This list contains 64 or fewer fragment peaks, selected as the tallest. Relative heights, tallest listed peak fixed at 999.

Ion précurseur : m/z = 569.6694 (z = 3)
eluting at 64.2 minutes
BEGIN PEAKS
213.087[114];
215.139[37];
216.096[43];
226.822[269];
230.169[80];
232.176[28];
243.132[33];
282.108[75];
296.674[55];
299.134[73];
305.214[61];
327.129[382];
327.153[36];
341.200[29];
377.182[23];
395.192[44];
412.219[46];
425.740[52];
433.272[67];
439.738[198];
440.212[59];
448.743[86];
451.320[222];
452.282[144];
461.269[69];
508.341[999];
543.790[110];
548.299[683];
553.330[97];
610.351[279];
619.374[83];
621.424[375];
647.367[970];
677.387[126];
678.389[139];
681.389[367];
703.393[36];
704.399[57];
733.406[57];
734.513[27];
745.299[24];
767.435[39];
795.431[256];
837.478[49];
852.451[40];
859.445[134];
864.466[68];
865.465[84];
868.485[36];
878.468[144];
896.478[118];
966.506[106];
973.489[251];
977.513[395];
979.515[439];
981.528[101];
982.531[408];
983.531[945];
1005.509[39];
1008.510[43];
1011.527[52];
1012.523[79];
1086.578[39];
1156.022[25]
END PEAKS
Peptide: [TMTpro]-QDVPDNLIGK[TMTpro]
Posterior probability: 0.99
Modifications: a TMTpro tag on the N-terminus and a TMTpro tag on K10 | Calculated mass: 1705.9860 Da | Share of listed intensity explained: 41% | Backbone bonds with an ion: 8 of 9 | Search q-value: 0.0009 | Protein match: Chaperone protein ClpB (clpB, Q6MIV0) | Residues: 222-231 | Protein's organism: Bdellovibrio bacteriovorus | Observed mass: 1705.986 Da
Peaks accounted for:
m/z 305.214: tag ion
m/z 327.129: int(PDN)
m/z 433.272: b1
m/z 440.212: int(PDNL)
m/z 451.320: y1
m/z 508.341: y2
m/z 548.299: b2
m/z 619.374: a3
m/z 621.424: y3
m/z 647.367: b3
m/z 734.513: y4
m/z 859.445: b5
m/z 973.489: b6
m/z 1086.578: b7

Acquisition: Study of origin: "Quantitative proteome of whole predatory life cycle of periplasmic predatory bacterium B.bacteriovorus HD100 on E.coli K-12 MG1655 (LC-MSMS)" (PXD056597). Organism: Bdellovibrio bacteriovorus HD100. Enzyme: trypsin. Run on Orbitrap Fusion Lumos.